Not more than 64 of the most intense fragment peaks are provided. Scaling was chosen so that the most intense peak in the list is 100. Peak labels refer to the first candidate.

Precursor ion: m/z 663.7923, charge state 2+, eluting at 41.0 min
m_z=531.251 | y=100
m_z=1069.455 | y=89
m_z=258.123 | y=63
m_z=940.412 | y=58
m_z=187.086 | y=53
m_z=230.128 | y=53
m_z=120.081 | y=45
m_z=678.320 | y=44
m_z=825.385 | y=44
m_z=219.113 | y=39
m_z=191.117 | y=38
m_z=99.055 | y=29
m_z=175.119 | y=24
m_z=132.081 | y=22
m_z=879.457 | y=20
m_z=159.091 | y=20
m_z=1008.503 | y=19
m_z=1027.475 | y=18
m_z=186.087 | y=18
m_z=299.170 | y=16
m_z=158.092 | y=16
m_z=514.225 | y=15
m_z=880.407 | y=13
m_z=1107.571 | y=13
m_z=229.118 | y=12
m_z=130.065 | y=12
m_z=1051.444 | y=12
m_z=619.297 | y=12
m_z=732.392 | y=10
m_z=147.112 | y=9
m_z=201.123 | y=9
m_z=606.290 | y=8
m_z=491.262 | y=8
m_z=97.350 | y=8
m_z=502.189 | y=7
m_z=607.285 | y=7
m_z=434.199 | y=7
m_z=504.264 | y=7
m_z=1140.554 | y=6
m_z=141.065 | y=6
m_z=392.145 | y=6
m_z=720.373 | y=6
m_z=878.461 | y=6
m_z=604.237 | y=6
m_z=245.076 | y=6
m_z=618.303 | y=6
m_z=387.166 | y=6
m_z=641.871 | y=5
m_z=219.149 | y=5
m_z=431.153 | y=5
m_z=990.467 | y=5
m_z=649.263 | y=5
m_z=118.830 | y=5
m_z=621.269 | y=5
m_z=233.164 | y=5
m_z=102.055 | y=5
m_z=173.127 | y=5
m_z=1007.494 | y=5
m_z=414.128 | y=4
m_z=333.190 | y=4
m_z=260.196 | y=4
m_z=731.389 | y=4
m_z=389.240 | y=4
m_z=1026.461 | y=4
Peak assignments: 102.055: imm(E); 120.081: imm(F); 158.092: y(1)-NH3; 159.091: imm(W); 175.119: y(1); 230.128: a(2); 245.076: int ED; 258.123: b(2); 387.166: b(3); 392.145: int EDF; 431.153: int WED; 434.199: y(4); 502.189: b(4); 514.225: y(5)-NH3; 531.251: y(5); 621.269: a(5); 649.263: b(5); 678.320: y(6); 825.385: y(7); 940.412: y(8); 1051.444: y(9)-H2O; 1069.455: y(9)
Best match: AWEDFFPGSDR (prob. 99%)
PTMs: none; Chemical formula: C61H79N15O19; Monoisotopic mass: 1325.5677 Da; Share of listed intensity explained: 56%; Cleavages seen: 7 of 10; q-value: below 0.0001; Source protein: PRA1 family protein (ARL6IP5, A0A8C0MNQ9); Position in protein: 10-20; Organism: Canis lupus; Measured neutral mass: 1325.570 Da

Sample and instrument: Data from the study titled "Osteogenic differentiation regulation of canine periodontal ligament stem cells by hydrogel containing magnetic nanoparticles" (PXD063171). Organism of origin: Canis lupus lupus. Recorded for this sample: material: periodontal ligament stem cells. Proteins were subjected to digestion with trypsin. The experiment used Q Exactive as its mass spectrometer.